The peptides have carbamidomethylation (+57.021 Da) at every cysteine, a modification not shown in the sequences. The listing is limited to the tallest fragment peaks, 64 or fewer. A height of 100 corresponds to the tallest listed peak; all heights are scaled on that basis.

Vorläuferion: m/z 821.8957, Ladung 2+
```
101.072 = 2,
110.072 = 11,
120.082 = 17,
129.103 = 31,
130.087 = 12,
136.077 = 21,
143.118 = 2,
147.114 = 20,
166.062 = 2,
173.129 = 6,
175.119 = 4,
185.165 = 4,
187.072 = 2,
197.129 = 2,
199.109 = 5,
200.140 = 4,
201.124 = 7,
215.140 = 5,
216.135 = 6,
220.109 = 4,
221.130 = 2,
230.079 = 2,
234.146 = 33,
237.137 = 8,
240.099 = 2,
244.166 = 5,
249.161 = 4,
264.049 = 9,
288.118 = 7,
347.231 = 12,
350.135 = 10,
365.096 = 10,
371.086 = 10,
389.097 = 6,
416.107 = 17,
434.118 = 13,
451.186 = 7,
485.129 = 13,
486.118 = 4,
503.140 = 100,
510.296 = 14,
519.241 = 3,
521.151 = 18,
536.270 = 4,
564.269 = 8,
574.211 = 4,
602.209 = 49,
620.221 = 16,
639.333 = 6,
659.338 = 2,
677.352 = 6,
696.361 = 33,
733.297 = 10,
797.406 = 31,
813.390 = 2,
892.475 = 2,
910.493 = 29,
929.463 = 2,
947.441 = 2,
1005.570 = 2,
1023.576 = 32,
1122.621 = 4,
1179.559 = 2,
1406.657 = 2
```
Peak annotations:
m/z 147.114: y1 +K
m/z 234.146: y2 +S
m/z 347.231: y3 +I
m/z 510.296: y4 +Y
m/z 639.333: y5 +E
m/z 696.361: y6 +G
m/z 797.406: y7 +T
m/z 910.493: y8 +L
m/z 1023.576: y9 +I
m/z 129.103: y1-H2O
m/z 130.087: y1-NH3
m/z 216.135: y2-H2O
m/z 892.475: y8-H2O
m/z 1005.570: y9-H2O
m/z 813.390: p-NH3++
m/z 288.118: int TGE
m/z 350.135: int GEY
m/z 451.186: int TGEY
m/z 136.077: Y immonium
Proposed sequence: [Carbamyl]-Q[Deamidated]TCSVILTGEYISK, probability 75%; or [Carbamyl]-QTCSVILTGEYISK via the M+1 peak, probability 15%
From protein: Actin-binding LIM protein 3 (ABLIM3, O94929)
Species: Homo sapiens

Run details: Taxonomy: Homo sapiens. The sample: method: Q Exactive, LC-MS/MS. The data were collected using HCD fragmentation.